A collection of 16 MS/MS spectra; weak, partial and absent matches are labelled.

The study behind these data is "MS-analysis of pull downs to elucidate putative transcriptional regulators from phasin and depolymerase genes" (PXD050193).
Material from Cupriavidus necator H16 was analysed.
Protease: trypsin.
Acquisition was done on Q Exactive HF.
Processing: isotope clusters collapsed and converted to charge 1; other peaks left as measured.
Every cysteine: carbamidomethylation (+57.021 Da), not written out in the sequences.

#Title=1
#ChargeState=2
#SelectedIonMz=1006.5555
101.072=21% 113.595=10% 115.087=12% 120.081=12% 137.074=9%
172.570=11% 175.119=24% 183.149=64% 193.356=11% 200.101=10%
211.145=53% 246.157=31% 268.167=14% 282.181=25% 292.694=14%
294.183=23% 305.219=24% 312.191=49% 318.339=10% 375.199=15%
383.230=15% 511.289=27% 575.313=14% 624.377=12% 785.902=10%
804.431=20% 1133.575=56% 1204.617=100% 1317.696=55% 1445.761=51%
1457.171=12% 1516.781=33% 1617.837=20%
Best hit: LAPLTAQLASELTQSLEAR
ID confidence: 0.99
Molecular formula: C87H150N24O30 | Cleavages seen: 12 of 18 | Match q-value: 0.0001
Fragment ions: 175.12 -> y1 +R; 246.16 -> y2 +A; 375.20 -> y3 +E; 575.31 -> y5 +SL; 804.43 -> y7 +TQ; 1133.58 -> y10 +SEL; 1204.62 -> y11 +A; 1317.70 -> y12 +L; 1445.76 -> y13 +Q; 1516.78 -> y14 +A; 1617.84 -> y15 +T; 282.18 -> b3 +LAP; 183.15 -> internal PL-CO; 200.10 -> internal AQ; 211.15 -> internal PL; 294.18 -> internal PLT-H2O; 312.19 -> internal PLT; 383.23 -> internal APLT; 511.29 -> internal PLTAQ; 101.07 -> Imm-Q

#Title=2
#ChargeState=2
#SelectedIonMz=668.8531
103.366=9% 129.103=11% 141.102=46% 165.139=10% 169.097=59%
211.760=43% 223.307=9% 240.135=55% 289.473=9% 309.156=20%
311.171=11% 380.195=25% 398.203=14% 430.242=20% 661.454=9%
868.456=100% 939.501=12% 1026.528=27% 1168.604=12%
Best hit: APAASAPQAAAPSAR
ID confidence: 0.90
Molecular formula: C56H93N19O19 | Cleavages seen: 6 of 14 | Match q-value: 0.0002
Fragment ions: 430.24 -> y4; 868.46 -> y9; 939.50 -> y10 +A; 1026.53 -> y11 +S; 1168.60 -> y13 +AA; 169.10 -> b2 +AP; 240.14 -> b3 +A; 311.17 -> b4 +A; 398.20 -> b5 +S; 380.20 -> b5-H2O; 141.10 -> a2

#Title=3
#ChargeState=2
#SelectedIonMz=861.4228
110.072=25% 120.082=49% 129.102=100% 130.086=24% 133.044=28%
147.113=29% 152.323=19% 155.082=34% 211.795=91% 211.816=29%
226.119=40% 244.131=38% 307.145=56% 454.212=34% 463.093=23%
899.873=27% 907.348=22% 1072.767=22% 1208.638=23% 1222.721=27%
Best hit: KDPGLTEADVIEFCK
ID confidence: 0.90
Molecular formula: C75H120N18O26S | Cleavages seen: 4 of 14 | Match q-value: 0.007
Fragment ions: 147.11 -> y1 +K; 307.15 -> y2 +C; 454.21 -> y3 +F; 244.13 -> b2 +KD; 129.10 -> y1-H2O; 130.09 -> y1-NH3; 226.12 -> b2-H2O; 120.08 -> Imm-F; 133.04 -> Imm-C(cam)

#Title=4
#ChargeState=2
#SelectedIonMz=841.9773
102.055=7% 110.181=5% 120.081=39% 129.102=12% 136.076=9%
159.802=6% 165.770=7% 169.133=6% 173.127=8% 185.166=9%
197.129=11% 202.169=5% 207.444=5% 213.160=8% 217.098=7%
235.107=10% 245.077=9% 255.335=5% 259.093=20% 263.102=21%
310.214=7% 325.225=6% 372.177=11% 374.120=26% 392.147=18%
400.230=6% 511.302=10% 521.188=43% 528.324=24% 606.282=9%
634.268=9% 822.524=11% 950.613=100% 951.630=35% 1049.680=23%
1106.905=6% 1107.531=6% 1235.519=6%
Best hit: FDEEIVPVLIPQRK
ID confidence: 0.90
Molecular formula: C78H127N19O22 | Cleavages seen: 6 of 13 | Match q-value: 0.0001
Fragment ions: 528.32 -> y4; 950.61 -> y8; 1049.68 -> y9 +V; 263.10 -> b2 +FD; 392.15 -> b3 +E; 521.19 -> b4 +E; 634.27 -> b5 +I; 129.10 -> y1-H2O; 511.30 -> y4-NH3; 235.11 -> a2; 169.13 -> internal VP-CO; 185.17 -> internal IV-CO; 197.13 -> internal VP; 213.16 -> internal IV; 245.08 -> internal DE; 259.09 -> internal EE; 310.21 -> internal IVP; 372.18 -> internal EEI; 374.12 -> internal DEE; 102.06 -> Imm-E; 120.08 -> Imm-F

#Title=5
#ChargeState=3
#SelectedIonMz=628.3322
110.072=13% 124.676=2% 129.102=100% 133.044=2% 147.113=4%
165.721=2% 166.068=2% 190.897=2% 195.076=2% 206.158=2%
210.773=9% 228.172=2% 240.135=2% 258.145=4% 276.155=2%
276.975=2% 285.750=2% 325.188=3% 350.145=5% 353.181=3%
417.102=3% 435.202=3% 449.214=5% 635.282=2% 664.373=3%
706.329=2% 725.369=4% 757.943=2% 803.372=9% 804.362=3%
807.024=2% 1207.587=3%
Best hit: VKPDHVYLKPAAECQK
ID confidence: 0.90
Molecular formula: C84H135N23O24S | Cleavages seen: 5 of 15 | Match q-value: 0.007
Fragment ions: 147.11 -> y1 +K; 435.20 -> y3 +CQ; 635.28 -> y5 +AE; 803.37 -> y7 +PA; 228.17 -> b2 +VK; 129.10 -> y1-H2O; 258.15 -> y2-NH3; 110.07 -> Imm-H; 133.04 -> Imm-C(cam)

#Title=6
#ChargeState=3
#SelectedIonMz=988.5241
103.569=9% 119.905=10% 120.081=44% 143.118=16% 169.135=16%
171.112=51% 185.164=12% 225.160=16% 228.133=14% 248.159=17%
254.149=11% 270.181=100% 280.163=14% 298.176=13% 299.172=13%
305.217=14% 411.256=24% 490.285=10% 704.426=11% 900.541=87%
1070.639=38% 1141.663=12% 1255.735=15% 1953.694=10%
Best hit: VAVIGAGTM[Oxidation]GGGISM[Oxidation]NFLNAGIPVTILETK
ID confidence: 0.90
Molecular formula: C130H219N33O41S2 | Cleavages seen: 9 of 29 | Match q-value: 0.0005
Fragment ions: 248.16 -> y2 +TK; 490.29 -> y4 +LE; 704.43 -> y6 +TI; 900.54 -> y8 +PV; 1070.64 -> y10 +GI; 1141.66 -> y11 +A; 1255.74 -> y12 +N; 171.11 -> b2 +VA; 270.18 -> b3 +V; 143.12 -> a2; 228.13 -> internal LN; 280.16 -> internal PVT-H2O; 298.18 -> internal PVT; 299.17 -> internal LNA; 120.08 -> Imm-F

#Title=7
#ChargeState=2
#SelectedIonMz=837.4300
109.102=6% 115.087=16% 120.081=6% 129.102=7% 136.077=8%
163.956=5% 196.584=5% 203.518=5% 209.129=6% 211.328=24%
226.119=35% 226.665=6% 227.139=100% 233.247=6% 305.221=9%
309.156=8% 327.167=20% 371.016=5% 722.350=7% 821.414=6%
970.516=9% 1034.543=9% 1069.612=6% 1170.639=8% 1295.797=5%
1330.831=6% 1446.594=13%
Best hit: DVPQTVNVVTAEVM[Oxidation]R
ID confidence: 0.60
Fragment ions: 722.35 -> y6; 821.41 -> y7 +V; 1034.54 -> y9 +NV

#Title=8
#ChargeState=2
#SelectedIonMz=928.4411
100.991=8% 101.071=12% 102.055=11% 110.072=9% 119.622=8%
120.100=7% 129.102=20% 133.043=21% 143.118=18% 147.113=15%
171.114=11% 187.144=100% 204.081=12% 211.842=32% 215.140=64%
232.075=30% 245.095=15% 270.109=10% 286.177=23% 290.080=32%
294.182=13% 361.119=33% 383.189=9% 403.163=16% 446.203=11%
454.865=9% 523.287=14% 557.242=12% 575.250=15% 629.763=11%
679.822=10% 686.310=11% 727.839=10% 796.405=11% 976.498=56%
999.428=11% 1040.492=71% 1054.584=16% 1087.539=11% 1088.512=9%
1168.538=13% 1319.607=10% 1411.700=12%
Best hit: TIACEIQPM[Oxidation]LCGTAFK
ID confidence: 0.99
Molecular formula: C79H130N20O25S3 | Cleavages seen: 10 of 15 | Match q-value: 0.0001
Fragment ions: 147.11 -> y1 +K; 294.18 -> y2 +F; 523.29 -> y5 +GTA; 796.41 -> y7 +LC; 1040.49 -> y9 +PM[Oxidation]; 1168.54 -> y10 +Q; 215.14 -> b2 +TI; 286.18 -> b3 +A; 446.20 -> b4 +C; 575.25 -> b5 +E; 129.10 -> y1-H2O; 976.50 -> y9-CH4SO; 557.24 -> b5-H2O; 187.14 -> a2; 204.08 -> internal AC-CO; 232.08 -> internal AC; 245.10 -> internal PM[Oxidation]; 290.08 -> internal CE; 361.12 -> internal ACE; 403.16 -> internal CEI; 101.07 -> Imm-Q; 102.06 -> Imm-E; 133.04 -> Imm-C(cam)

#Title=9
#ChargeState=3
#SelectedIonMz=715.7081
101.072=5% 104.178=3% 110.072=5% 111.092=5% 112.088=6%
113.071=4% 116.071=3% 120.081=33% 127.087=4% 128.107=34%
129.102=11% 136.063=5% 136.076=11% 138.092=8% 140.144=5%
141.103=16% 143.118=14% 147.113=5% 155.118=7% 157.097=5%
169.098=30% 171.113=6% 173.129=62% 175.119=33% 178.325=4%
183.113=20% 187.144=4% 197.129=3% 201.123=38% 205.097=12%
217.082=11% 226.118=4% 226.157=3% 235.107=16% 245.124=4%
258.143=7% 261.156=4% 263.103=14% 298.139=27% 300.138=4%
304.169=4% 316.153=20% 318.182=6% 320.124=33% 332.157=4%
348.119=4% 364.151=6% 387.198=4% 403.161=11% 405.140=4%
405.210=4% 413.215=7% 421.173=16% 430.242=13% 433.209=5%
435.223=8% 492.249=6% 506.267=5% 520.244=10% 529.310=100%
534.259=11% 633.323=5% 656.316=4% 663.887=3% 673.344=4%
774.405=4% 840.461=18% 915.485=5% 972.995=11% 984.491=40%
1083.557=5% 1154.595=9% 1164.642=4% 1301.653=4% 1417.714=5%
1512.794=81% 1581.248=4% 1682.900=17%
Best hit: VTDFGIPAYQGRPVDVPASR
ID confidence: 0.90
Molecular formula: C96H149N27O29 | Cleavages seen: 9 of 19 | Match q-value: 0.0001
Fragment ions: 175.12 -> y1 +R; 430.24 -> y4 +PAS; 529.31 -> y5 +V; 840.46 -> y8 +PVD; 1512.79 -> y14; 1682.90 -> y16 +GI; 915.49 -> y17(2+) +F; 973.00 -> y18(2+) +D; 201.12 -> b2 +VT; 316.15 -> b3 +D; 520.24 -> b5 +FG; 633.32 -> b6 +I; 245.12 -> y2-NH3; 413.22 -> y4-NH3; 183.11 -> b2-H2O; 298.14 -> b3-H2O; 173.13 -> a2; 492.25 -> a5; 141.10 -> internal PA-CO; 143.12 -> internal GI-CO; 169.10 -> internal PA; 171.11 -> internal GI; 197.13 -> internal PV; 205.10 -> internal FG; 217.08 -> internal TD; 235.11 -> internal AY; 263.10 -> internal DF; 318.18 -> internal FGI; 320.12 -> internal DFG; 364.15 -> internal TDF; 421.17 -> internal TDFG; 433.21 -> internal DFGI; 673.34 -> internal PAYQGR; 101.07 -> Imm-Q; 112.09 -> Imm-R-NH3; 120.08 -> Imm-F; 136.08 -> Imm-Y

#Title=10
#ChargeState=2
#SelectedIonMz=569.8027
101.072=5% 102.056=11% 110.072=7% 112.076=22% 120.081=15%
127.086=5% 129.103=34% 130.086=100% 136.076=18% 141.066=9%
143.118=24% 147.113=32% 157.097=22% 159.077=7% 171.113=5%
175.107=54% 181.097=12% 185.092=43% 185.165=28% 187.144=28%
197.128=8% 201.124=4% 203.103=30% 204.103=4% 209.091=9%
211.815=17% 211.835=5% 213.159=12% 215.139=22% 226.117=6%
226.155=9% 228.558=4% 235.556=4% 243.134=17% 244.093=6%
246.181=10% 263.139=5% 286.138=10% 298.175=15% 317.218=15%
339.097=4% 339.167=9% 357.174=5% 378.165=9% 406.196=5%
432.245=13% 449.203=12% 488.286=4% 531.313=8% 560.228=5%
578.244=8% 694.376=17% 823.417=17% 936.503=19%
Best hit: TTLEYVDAVK
ID confidence: 0.99
Molecular formula: C51H83N11O18 | Cleavages seen: 8 of 9 | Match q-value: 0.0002
Fragment ions: 147.11 -> y1 +K; 246.18 -> y2 +V; 317.22 -> y3 +A; 432.25 -> y4 +D; 531.31 -> y5 +V; 694.38 -> y6 +Y; 823.42 -> y7 +E; 936.50 -> y8 +L; 203.10 -> b2 +TT; 129.10 -> y1-H2O; 130.09 -> y1-NH3; 185.09 -> b2-H2O; 298.18 -> b3-H2O; 175.11 -> a2; 143.12 -> internal AV-CO; 171.11 -> internal AV; 187.14 -> internal TL-CO; 197.13 -> internal TL-H2O; 215.14 -> internal TL; 243.13 -> internal LE; 263.14 -> internal YV; 286.14 -> internal VDA; 378.17 -> internal YVD; 406.20 -> internal LEY; 449.20 -> internal YVDA; 102.06 -> Imm-E; 136.08 -> Imm-Y

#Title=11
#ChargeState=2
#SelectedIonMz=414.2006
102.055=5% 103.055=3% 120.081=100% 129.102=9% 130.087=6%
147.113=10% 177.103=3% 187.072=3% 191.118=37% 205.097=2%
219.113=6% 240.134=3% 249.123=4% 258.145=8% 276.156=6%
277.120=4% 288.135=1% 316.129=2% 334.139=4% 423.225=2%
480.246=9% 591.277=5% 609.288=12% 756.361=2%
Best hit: AFEGFEK
ID confidence: 0.99
Molecular formula: C39H54N8O12 | Cleavages seen: 6 of 6 | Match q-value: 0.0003
Fragment ions: 147.11 -> y1 +K; 276.16 -> y2 +E; 423.23 -> y3 +F; 480.25 -> y4 +G; 609.29 -> y5 +E; 756.36 -> y6 +F; 219.11 -> b2 +AF; 129.10 -> y1-H2O; 130.09 -> y1-NH3; 258.15 -> y2-H2O; 591.28 -> y5-H2O; 191.12 -> a2; 177.10 -> internal GF-CO; 187.07 -> internal EG; 205.10 -> internal GF; 249.12 -> internal FE-CO; 277.12 -> internal FE; 316.13 -> internal FEG-H2O; 334.14 -> internal FEG; 102.06 -> Imm-E; 120.08 -> Imm-F

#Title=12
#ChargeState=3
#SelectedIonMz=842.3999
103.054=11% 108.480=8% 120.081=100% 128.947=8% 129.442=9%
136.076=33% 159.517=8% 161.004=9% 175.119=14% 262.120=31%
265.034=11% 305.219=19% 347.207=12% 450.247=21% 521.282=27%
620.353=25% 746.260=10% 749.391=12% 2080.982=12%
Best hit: FGGLTASAFYSFNNNGQEVAGAFR
ID confidence: 0.90
Molecular formula: C114H161N31O35 | Cleavages seen: 6 of 23 | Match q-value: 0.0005
Fragment ions: 175.12 -> y1 +R; 450.25 -> y4 +GAF; 521.28 -> y5 +A; 620.35 -> y6 +V; 749.39 -> y7 +E; 262.12 -> b3 +FGG; 120.08 -> Imm-F; 136.08 -> Imm-Y

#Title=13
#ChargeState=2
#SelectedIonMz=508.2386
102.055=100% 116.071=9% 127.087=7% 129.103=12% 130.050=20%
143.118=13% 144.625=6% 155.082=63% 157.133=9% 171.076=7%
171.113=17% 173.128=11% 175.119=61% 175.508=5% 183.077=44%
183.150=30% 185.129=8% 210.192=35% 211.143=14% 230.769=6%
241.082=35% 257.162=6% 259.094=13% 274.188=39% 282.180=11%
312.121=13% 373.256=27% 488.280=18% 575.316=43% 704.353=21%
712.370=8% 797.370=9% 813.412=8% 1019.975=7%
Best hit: [Gln->pyro-Glu]-QAEESDVVR
ID confidence: 0.99
Molecular formula: C41H66N12O18 | Cleavages seen: 7 of 8 | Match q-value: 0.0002
Fragment ions: 175.12 -> y1 +R; 274.19 -> y2 +V; 373.26 -> y3 +V; 488.28 -> y4 +D; 575.32 -> y5 +S; 704.35 -> y6 +E; 183.08 -> b2 +[Gln->pyro-Glu]-QA; 312.12 -> b3 +E; 257.16 -> y2-NH3; 155.08 -> a2; 241.08 -> internal EE-H2O; 259.09 -> internal EE; 102.06 -> Imm-E

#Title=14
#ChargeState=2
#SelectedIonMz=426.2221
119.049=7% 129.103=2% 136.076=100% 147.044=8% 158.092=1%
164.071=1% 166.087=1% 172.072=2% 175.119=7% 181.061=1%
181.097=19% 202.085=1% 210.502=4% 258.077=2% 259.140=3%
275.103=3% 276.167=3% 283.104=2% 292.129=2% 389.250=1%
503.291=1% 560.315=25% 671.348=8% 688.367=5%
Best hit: YQGNLTR
ID confidence: 0.99
Molecular formula: C36H58N12O12 | Cleavages seen: 6 of 6 | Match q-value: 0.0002
Fragment ions: 175.12 -> y1 +R; 276.17 -> y2 +T; 389.25 -> y3 +L; 503.29 -> y4 +N; 560.32 -> y5 +G; 688.37 -> y6 +Q; 292.13 -> b2 +YQ; 158.09 -> y1-NH3; 259.14 -> y2-NH3; 671.35 -> y6-NH3; 275.10 -> b2-NH3; 172.07 -> internal GN; 136.08 -> Imm-Y

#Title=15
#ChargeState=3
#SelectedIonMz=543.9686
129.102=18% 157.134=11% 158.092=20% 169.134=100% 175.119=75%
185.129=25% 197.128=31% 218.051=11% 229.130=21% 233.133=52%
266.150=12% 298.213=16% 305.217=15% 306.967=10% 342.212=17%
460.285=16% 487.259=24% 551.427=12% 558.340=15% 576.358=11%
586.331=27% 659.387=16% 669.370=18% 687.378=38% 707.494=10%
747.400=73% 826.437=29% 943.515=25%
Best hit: RVSGSVTPVSAEATLR
ID confidence: 0.90
Molecular formula: C68H120N22O24 | Cleavages seen: 6 of 15 | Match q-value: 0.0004
Fragment ions: 175.12 -> y1 +R; 460.29 -> y4 +ATL; 747.40 -> y7 +SAE; 943.52 -> y9 +PV; 487.26 -> b5; 586.33 -> b6 +V; 687.38 -> b7 +T; 158.09 -> y1-NH3; 669.37 -> b7-H2O; 659.39 -> a7; 169.13 -> internal PV-CO; 197.13 -> internal PV

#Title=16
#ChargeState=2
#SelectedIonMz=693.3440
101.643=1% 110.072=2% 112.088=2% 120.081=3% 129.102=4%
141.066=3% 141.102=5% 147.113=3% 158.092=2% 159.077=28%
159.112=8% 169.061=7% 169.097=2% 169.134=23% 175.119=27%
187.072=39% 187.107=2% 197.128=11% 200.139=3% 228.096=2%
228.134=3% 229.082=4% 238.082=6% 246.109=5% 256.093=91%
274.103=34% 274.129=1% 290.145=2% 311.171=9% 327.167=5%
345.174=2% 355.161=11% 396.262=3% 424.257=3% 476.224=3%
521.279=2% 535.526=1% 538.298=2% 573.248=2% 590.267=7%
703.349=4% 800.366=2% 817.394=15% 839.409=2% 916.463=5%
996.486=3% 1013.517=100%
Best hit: DASVPVNINWDR
ID confidence: 0.99
Molecular formula: C60H92N18O20 | Cleavages seen: 10 of 11 | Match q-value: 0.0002
Fragment ions: 175.12 -> y1 +R; 290.15 -> y2 +D; 476.22 -> y3 +W; 590.27 -> y4 +N; 703.35 -> y5 +I; 817.39 -> y6 +N; 916.46 -> y7 +V; 1013.52 -> y8 +P; 187.07 -> b2 +DA; 274.10 -> b3 +S; 158.09 -> y1-NH3; 800.37 -> y6-NH3; 996.49 -> y8-NH3; 169.06 -> b2-H2O; 256.09 -> b3-H2O; 355.16 -> b4-H2O; 159.08 -> a2; 246.11 -> a3; 159.11 -> internal SV-CO; 169.10 -> internal SV-H2O; 169.13 -> internal VP-CO; 187.11 -> internal SV; 197.13 -> internal VP; 200.14 -> internal NI-CO; 228.13 -> internal NI; 311.17 -> internal PVN; 424.26 -> internal PVNI; 538.30 -> internal PVNIN; 112.09 -> Imm-R-NH3